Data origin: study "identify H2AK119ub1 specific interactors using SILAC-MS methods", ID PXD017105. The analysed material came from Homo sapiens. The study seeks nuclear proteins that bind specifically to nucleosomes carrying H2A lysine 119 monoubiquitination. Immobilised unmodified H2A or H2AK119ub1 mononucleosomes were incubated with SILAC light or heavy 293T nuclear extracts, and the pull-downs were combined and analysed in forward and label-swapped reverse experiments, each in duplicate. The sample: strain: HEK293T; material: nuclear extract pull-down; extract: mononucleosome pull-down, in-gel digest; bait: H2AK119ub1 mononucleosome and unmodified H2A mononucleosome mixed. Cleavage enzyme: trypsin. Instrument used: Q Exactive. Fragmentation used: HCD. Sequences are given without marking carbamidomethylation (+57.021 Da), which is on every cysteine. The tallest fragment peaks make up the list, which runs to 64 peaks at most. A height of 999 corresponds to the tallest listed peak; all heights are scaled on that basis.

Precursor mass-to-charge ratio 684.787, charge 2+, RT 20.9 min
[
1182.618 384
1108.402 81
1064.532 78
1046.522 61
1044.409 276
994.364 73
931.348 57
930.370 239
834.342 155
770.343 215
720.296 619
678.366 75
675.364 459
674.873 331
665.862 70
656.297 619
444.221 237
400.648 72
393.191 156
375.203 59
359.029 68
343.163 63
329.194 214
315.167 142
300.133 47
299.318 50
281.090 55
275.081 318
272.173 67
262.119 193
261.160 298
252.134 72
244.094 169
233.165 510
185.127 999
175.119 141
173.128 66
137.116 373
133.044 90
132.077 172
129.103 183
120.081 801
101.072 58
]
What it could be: {"IFNCNPDDM[Oxidation]AR": "99%"}
Chemical formula: C55H85N17O20S2 | Monoisotopic mass: 1367.5598 Da | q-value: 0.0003 | Source protein: DNA ligase 3 (LIG3, P49916) | Residues: 333-343 | Organism: Homo sapiens
Interpreted peaks: 120.081 immonium F; 133.044 immonium C(cam); 175.119 y1; 233.165 a2; 261.160 b2; 329.194 y3-CH4SO; 375.203 b3; 393.191 y3; 444.221 y4-CH4SO; 656.297 y6-CH4SO; 720.296 y6; 770.343 y7-CH4SO; 834.342 y7; 930.370 y8-CH4SO; 994.364 y8; 1044.409 y9-CH4SO; 1108.402 y9